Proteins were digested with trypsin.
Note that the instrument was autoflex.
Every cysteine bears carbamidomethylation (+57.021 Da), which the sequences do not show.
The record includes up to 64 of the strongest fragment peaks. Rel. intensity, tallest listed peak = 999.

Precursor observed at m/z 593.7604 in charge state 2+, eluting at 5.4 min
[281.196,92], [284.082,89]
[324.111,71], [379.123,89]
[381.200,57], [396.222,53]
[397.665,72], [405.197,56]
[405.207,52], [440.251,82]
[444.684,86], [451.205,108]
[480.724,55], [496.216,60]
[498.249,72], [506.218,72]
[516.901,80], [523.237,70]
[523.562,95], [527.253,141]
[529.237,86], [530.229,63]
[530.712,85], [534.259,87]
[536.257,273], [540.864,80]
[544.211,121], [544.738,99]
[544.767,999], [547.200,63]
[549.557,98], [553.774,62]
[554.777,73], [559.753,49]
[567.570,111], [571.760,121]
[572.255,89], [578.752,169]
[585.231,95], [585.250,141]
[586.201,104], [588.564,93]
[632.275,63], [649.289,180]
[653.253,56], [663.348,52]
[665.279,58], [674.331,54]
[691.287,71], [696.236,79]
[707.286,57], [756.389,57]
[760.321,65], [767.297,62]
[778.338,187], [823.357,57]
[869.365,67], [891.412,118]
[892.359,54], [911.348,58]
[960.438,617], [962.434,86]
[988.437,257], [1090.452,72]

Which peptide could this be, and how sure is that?
KS[Phospho]LEDNGSTR, 99%

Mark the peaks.
m/z 440.251: b4-H3PO4
m/z 480.724: y9-H3PO4^2
m/z 534.259: y5
m/z 544.767: p-H3PO4^2
m/z 585.250: p-NH3^2
m/z 649.289: y6
m/z 653.253: b5
m/z 760.321: y7-H2O
m/z 767.297: b6
m/z 778.338: y7
m/z 891.412: y8
m/z 911.348: b8
m/z 960.438: y9-H3PO4

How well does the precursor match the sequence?
The theoretical m/z is 593.7586, which gives an error of +3.0 ppm.

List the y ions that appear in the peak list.
y5, y6, y7 and y8.

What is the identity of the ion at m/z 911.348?
m/z 911.348 is due to b8, that is, the first 8 residues (KSLEDNGS), charge 1+.